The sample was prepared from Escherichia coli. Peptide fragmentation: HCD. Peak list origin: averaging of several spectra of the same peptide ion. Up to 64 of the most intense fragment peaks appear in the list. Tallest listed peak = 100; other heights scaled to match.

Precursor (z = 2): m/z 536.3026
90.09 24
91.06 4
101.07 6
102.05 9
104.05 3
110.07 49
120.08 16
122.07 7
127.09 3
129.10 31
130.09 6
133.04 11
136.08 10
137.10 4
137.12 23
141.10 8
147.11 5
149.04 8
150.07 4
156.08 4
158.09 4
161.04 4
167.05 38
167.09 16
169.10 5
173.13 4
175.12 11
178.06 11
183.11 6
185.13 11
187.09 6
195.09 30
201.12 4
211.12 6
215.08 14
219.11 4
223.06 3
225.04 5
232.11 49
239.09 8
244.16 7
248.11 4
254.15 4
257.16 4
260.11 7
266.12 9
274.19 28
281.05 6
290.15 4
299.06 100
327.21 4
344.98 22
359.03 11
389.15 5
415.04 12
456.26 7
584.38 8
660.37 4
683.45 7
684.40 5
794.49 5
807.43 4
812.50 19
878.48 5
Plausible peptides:
1. C(+57.02)VEVARLPK - 0.99
Modified residues: carbamidomethylation on C1
Elemental formula: C46H82N14O13S
Explained intensity: 22%
Species: Escherichia coli
Order not shown by the fragments: C1-V2, A5-L7
Marked peaks: a2+ at 232.11 | y1-H2O+ at 129.10 | y7+ at 812.50 | a1+ at 133.04 | imm(E) at 102.05 | y5+ at 584.38 | y6+ at 683.45 | b2+ at 260.11 | y2+ at 244.16 | y1-NH3+ at 130.09 | y1+ at 147.11 | b3+ at 389.15 | y7-H2O+ at 794.49